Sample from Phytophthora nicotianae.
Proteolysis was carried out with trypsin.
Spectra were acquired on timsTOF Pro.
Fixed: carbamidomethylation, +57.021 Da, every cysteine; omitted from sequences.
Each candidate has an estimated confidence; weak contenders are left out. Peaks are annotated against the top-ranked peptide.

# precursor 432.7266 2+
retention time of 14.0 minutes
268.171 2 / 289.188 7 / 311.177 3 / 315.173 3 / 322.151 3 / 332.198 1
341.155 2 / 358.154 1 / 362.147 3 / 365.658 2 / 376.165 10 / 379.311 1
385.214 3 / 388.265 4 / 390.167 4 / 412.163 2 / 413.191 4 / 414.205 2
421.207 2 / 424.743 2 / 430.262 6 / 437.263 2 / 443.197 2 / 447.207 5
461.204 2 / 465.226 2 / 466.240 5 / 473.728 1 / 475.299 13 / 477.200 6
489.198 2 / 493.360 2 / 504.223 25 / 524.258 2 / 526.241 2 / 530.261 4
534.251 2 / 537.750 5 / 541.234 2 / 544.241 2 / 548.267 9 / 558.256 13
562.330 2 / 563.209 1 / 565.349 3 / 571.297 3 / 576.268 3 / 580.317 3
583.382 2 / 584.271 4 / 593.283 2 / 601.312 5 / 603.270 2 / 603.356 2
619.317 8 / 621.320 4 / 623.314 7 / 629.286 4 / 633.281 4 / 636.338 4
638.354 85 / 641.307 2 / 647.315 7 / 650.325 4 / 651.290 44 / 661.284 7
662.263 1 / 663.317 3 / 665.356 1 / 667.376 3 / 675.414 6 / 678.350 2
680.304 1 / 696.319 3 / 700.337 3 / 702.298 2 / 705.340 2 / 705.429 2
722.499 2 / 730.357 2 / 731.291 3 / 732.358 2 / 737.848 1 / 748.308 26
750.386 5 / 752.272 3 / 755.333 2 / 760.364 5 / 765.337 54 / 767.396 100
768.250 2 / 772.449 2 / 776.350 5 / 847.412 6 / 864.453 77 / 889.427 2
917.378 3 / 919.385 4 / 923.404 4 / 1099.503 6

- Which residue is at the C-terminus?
  Lysine, written K.

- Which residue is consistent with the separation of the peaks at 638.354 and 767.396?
  Observed 129.042, residue mass 129.043, matched to glutamate (E).

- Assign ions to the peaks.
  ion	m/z
y3 +AAK	289.188
y6 +YSV	638.354
y7 +E	767.396
b3 +PEY	390.167
b4 +S	477.200
b5 +V	576.268
y6-NH3	621.320
b5-H2O	558.256
b7-H2O	700.337
p	864.453
int YSVA	421.207

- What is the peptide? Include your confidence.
  1) PEYSVAAK, probability 99%

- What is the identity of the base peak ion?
  m/z 767.396 is labelled y7, which refers to the last 7 residues (EYSVAAK), charge 1+.